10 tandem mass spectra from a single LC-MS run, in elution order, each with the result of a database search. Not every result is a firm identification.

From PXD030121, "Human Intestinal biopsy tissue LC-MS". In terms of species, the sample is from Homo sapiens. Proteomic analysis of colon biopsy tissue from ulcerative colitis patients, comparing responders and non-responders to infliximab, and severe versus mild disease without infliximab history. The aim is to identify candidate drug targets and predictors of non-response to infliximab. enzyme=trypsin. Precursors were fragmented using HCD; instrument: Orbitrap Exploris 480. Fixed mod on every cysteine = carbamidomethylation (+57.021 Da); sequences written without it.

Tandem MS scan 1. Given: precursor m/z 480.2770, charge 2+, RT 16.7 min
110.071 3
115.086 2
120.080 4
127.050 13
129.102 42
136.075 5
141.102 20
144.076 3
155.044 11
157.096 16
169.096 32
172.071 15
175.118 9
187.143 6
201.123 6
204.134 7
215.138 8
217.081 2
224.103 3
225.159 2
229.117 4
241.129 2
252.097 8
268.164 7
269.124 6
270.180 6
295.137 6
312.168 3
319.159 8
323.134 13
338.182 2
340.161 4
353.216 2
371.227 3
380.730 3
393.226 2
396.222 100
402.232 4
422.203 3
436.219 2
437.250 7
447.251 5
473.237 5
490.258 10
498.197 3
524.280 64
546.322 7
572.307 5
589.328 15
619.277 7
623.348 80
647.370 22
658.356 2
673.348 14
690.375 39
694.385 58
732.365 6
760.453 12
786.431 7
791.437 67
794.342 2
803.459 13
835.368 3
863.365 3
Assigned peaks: {"129.10": "a2", "157.10": "b2", "204.13": "y2", "270.18": "b3", "319.16": "y3", "353.22": "b4-H2O", "371.23": "b4", "393.23": "y7-H2O++", "402.23": "y7++", "473.24": "y4-NH3", "490.26": "y4", "572.31": "y5-NH3", "589.33": "y5", "673.35": "y6-NH3", "690.38": "y6", "786.43": "y7-NH3", "803.46": "y7"}
Candidate: GVITVK[+43.0058]DGK - 90%
Calculated mass: 958.5447 Da
Intensity explained: 23%
Bond coverage: 6 of 8
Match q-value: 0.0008
Protein match: 60 kDa heat shock protein, mitochondrial (HSPD1, P10809)
Residues the ladder does not order: G1-V2, G8-K9

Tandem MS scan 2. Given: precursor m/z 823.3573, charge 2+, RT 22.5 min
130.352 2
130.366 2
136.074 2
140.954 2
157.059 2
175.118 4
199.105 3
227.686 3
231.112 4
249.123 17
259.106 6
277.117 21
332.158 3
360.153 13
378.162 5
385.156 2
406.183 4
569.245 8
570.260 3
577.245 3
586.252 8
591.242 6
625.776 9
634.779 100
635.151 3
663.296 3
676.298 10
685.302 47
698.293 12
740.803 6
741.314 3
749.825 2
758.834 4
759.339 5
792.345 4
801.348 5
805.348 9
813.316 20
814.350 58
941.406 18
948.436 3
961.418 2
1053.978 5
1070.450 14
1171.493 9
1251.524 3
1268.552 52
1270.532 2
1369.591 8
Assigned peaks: {"136.07": "imm. Y", "175.12": "y1", "199.11": "TP internal", "249.12": "a2", "259.11": "b2-H2O", "277.12": "b2", "360.15": "b3-H2O", "378.16": "b3", "406.18": "y3", "569.25": "y4", "577.25": "y9-H2O++", "586.25": "y9++", "625.78": "y10-H2O++", "634.78": "y10++", "676.30": "y11-H2O++", "685.30": "y11++", "698.29": "y5", "749.83": "y12-H2O++", "758.83": "y12++", "759.34": "y12++ isotope", "813.32": "y6", "814.35": "prec-H2O++", "941.41": "y7", "948.44": "b8", "1070.45": "y8", "1171.49": "y9", "1251.52": "y10-NH3", "1268.55": "y10", "1369.59": "y11"}
Candidate: EFTPTEKDEYACR - 99%
Calculated mass: 1644.7090 Da
Intensity explained: 87%
Bond coverage: 11 of 12
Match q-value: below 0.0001
Protein match: Beta-2-microglobulin (B2M, P61769)
Residues the ladder does not order: A11-C12

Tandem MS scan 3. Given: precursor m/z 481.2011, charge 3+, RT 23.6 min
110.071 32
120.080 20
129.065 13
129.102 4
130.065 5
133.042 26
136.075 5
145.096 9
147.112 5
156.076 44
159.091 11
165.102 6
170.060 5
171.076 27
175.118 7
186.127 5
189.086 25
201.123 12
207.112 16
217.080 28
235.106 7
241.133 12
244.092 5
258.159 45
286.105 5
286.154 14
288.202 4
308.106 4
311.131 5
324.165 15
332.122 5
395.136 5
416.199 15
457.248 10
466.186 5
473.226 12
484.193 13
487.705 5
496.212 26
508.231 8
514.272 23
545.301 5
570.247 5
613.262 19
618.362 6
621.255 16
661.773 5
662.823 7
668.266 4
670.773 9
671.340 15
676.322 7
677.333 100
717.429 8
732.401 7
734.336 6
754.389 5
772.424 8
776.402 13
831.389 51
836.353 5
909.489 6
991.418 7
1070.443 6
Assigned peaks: {"110.07": "imm. H", "120.08": "imm. F", "133.04": "imm. C(cam)", "156.08": "y1", "189.09": "a2", "217.08": "b2", "286.11": "b3-H2O", "311.13": "y5++", "324.17": "y3", "395.14": "SFC internal", "416.20": "y7++", "466.19": "y4-H2O", "484.19": "y4", "496.21": "y8++", "508.23": "CPLH internal", "613.26": "y10++", "621.26": "y5", "661.77": "y11-H2O++", "670.77": "y11++", "676.32": "PLHCPA internal", "734.34": "y6", "831.39": "y7", "991.42": "y8"}
Candidate: TDSFCPLHCPAH - 99%
Calculated mass: 1440.5915 Da
Intensity explained: 45%
Bond coverage: 9 of 11
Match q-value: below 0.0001
Protein match: IgGFc-binding protein (FCGBP, Q9Y6R7)
Residues the ladder does not order: S3-F4, P10-A11

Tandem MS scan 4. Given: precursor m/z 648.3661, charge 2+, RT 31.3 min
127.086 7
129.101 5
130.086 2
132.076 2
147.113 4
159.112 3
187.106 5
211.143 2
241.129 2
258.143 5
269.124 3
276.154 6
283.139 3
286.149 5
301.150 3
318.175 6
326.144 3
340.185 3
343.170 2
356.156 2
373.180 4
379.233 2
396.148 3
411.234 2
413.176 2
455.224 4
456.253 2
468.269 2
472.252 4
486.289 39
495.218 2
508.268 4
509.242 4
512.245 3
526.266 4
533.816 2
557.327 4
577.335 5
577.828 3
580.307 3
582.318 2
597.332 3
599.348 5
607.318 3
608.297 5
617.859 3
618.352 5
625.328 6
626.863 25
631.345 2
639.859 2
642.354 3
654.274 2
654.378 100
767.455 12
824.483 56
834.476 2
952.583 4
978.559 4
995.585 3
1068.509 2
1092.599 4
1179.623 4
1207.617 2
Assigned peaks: {"129.10": "y1-H2O", "130.09": "y1-NH3", "147.11": "y1", "159.11": "a2", "187.11": "b2", "211.14": "LP internal", "258.14": "y2-H2O", "276.15": "y2", "283.14": "b3-H2O", "286.15": "NK[+43.0058] internal", "301.15": "b3", "340.19": "PIE internal", "343.17": "NK[+43.0058]G internal", "373.18": "SNK[+43.0058] internal", "379.23": "LPAP internal", "455.22": "b4-NH3", "456.25": "NK[+43.0058]GL internal", "472.25": "b4", "486.29": "y4", "512.25": "b5-NH3", "557.33": "y5", "625.33": "b6-NH3", "639.86": "prec-NH3++", "642.35": "b6", "654.38": "y6", "767.46": "y7", "824.48": "y8", "978.56": "y9-NH3", "995.59": "y9", "1092.60": "y10-NH3", "1179.62": "y11-NH3"}
Candidate: VSNK[+43.0058]GLPAPIEK - 90%
Calculated mass: 1294.7245 Da
Intensity explained: 71%
Bond coverage: 9 of 11
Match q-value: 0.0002
Protein match: Immunoglobulin heavy constant gamma 2 (IGHG2, P01859)
Residues the ladder does not order: V1-S2, P9-I10

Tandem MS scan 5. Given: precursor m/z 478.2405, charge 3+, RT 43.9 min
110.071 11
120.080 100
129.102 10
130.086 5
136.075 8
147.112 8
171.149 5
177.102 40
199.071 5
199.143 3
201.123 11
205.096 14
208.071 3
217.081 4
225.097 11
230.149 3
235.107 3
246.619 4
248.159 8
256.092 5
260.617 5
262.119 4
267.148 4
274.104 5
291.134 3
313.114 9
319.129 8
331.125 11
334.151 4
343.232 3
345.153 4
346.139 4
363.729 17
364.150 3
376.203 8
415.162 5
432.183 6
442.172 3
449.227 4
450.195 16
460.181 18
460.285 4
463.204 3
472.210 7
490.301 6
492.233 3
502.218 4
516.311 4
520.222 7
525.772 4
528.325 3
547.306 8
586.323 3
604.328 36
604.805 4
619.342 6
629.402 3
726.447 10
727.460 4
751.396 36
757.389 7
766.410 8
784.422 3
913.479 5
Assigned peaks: {"110.07": "imm. H", "120.08": "imm. F", "129.10": "y1-H2O", "130.09": "y1-NH3", "147.11": "y1", "225.10": "b2", "230.15": "y2", "260.62": "b5++", "334.15": "b6++", "343.23": "y3", "449.23": "y11+++", "463.20": "b8-H2O++", "490.30": "y4", "492.23": "a5", "502.22": "b5-H2O", "520.22": "b5", "525.77": "y8++", "604.81": "y10++", "619.34": "y5", "766.41": "y6", "913.48": "y7"}
Candidate: SHSAHFFEFLT[-18.0106]K - 50%; alternatively SHSAHFFE[-18.0106]FLTK - 10%
The fragments leave the site open.

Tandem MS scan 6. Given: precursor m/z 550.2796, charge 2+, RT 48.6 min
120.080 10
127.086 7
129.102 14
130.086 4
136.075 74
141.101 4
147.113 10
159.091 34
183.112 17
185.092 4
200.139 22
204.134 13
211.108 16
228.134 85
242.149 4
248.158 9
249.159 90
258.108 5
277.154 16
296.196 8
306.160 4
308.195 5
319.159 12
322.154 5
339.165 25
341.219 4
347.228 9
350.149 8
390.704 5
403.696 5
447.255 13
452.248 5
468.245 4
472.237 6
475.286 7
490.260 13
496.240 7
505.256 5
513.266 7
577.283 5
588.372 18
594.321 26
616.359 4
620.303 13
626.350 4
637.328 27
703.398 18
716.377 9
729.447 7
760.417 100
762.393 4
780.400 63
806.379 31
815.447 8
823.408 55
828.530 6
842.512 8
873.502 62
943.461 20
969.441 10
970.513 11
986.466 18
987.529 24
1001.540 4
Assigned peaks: {"120.08": "imm. F", "129.10": "y1-H2O", "130.09": "y1-NH3", "136.08": "imm. Y", "147.11": "y1", "159.09": "imm. W", "204.13": "y2", "249.16": "a2", "277.15": "b2", "319.16": "y3", "403.70": "y6-NH3++", "490.26": "y4", "505.26": "WFK[+43.0058] internal", "620.30": "y5-NH3", "637.33": "y5", "806.38": "y6-NH3", "823.41": "y6", "969.44": "y7-NH3", "986.47": "y7"}
Candidate: IYWFK[+43.0058]DGK - 90%
Calculated mass: 1098.5498 Da
Intensity explained: 40%
Bond coverage: 7 of 7
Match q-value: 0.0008
Protein match: Palladin (PALLD, Q8WX93)
Residues the ladder does not order: none

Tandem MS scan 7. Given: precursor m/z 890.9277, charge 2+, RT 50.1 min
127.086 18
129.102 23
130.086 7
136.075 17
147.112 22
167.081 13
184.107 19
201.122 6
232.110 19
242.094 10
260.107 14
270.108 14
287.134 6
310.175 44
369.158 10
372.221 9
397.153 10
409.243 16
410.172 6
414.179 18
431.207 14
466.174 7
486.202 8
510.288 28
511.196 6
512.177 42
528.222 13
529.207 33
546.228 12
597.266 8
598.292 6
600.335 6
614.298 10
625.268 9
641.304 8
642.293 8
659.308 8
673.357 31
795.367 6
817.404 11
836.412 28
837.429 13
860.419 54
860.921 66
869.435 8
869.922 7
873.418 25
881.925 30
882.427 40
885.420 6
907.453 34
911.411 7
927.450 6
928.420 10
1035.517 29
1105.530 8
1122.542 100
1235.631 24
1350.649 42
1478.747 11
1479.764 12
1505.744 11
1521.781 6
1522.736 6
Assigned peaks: {"129.10": "y1-H2O", "130.09": "y1-NH3", "136.08": "imm. Y", "147.11": "y1", "201.12": "IS internal", "232.11": "a2", "242.09": "b2-H2O", "260.11": "b2", "287.13": "K[+43.0058]D internal", "310.18": "y2", "409.24": "y3", "414.18": "b3-NH3", "431.21": "b3", "510.29": "y4", "528.22": "b4-H2O", "529.21": "b4-NH3", "546.23": "b4", "641.30": "b5-H2O", "642.29": "b5-NH3", "659.31": "b5", "673.36": "y5", "836.41": "y6", "881.93": "prec-H2O++", "882.43": "prec-NH3++", "907.45": "y7", "927.45": "b8-H2O", "928.42": "b8-NH3", "1035.52": "y8", "1105.53": "y9-NH3", "1122.54": "y9", "1235.63": "y10", "1350.65": "y11", "1521.78": "y12"}
Candidate: QMK[+43.0058]DISQAYYTVYK - 90%
Calculated mass: 1779.8502 Da
Intensity explained: 62%
Bond coverage: 12 of 13
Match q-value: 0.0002
Protein match: Annexin A3 (ANXA3, P12429)
Residues the ladder does not order: Q1-M2

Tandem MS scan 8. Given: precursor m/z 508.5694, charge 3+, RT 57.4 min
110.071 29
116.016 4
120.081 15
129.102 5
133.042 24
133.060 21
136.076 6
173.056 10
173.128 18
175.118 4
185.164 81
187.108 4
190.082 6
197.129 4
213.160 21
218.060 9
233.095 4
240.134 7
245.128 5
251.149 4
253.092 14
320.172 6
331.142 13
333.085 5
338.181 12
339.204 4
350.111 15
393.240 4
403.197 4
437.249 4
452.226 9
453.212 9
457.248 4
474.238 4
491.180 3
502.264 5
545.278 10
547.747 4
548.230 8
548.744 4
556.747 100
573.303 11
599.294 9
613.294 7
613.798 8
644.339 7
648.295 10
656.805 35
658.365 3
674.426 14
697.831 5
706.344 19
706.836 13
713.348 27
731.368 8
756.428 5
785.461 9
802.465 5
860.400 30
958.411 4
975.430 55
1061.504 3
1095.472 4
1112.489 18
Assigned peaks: {"133.04": "imm. C(cam)", "133.06": "y1", "136.08": "imm. Y", "173.06": "y2-NH3", "190.08": "y2", "197.13": "b2", "333.09": "y3-NH3", "339.20": "b4", "350.11": "y3", "502.26": "b5", "573.30": "b6", "644.34": "b7", "731.37": "b8", "1061.50": "b11"}
Candidate: VPAAYAASLCGLCGN - 99%
Calculated mass: 1522.6908 Da
Intensity explained: 16%
Bond coverage: 10 of 14
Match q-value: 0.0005
Protein match: IgGFc-binding protein (FCGBP, Q9Y6R7)
Residues the ladder does not order: V1-P2, L9-G11

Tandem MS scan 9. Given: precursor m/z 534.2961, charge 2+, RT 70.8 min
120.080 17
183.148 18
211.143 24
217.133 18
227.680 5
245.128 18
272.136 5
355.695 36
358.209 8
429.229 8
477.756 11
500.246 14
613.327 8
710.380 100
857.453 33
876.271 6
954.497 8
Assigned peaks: {"120.08": "imm. F", "183.15": "a2", "211.14": "b2", "217.13": "PF-CO internal", "245.13": "PF internal", "272.14": "y2", "355.70": "y6++", "358.21": "b3", "429.23": "y7++", "477.76": "y8++", "500.25": "y4", "613.33": "y5", "710.38": "y6", "857.45": "y7", "954.50": "y8"}
Candidate: LPFPIIDD[-18.0106]R - 80%; alternatively LPFPIID[-18.0106]DR - 5%
The fragments leave the site open.
Protein match: Peroxiredoxin-6 (PRDX6, P30041)

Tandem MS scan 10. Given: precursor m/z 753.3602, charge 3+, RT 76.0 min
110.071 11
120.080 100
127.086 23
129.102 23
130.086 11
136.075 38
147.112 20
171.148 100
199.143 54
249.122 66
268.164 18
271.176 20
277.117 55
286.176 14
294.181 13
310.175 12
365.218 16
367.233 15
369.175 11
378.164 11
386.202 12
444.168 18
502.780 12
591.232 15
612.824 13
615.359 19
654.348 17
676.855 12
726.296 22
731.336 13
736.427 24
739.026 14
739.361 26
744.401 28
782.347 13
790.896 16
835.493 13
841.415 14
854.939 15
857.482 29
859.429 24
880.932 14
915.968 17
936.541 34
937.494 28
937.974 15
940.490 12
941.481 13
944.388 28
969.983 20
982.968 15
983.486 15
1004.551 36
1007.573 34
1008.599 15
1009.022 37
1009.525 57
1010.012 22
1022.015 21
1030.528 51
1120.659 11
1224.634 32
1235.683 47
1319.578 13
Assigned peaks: {"110.07": "imm. H", "120.08": "imm. F", "129.10": "y1-H2O", "130.09": "y1-NH3", "136.08": "imm. Y", "147.11": "y1", "249.12": "a2", "277.12": "b2", "294.18": "y2", "365.22": "y3", "378.16": "b3", "502.78": "y8++", "612.82": "y10++", "615.36": "y5", "676.86": "y12++", "744.40": "y6", "790.90": "y14++", "857.48": "y7", "982.97": "b17++", "1004.55": "y8", "1224.63": "y10"}
Candidate: FETEK[+43.0058]NNGAGYFLEHLAFK - 85%
Calculated mass: 2257.0804 Da
Intensity explained: 36%
Bond coverage: 12 of 18
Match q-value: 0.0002
Protein match: Cytochrome b-c1 complex subunit 1, mitochondrial (UQCRC1, P31930)
Residues the ladder does not order: F1-E2, E4-K5, G8-A9, G10-Y11, H15-L16